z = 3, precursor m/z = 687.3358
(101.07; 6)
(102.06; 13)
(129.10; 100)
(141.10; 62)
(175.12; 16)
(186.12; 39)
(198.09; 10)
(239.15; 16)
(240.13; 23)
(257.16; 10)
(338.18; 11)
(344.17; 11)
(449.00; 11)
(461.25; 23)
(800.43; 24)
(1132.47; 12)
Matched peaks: 175.12 (y1+), 461.25 (y4+), 344.17 (y6++), 800.43 (y7+), 186.12 (b1+), 257.16 (b2+), 1132.47 (b10+), 239.15 (b2-H2O+), 240.13 (b2-NH3+), 101.07 (immonium Q), 102.06 (immonium E)
Putative peptide: [Carbamidomethyl]-KATEDEGSEQKIPEATNR
Confidence: 0.35
Next best: none of these [0.65]

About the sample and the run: In terms of species, the sample is from Equus caballus. The sample: material: synovial fluid; extract: native (no depletion). The digest was prepared with trypsin. Analysis was carried out on Q Exactive.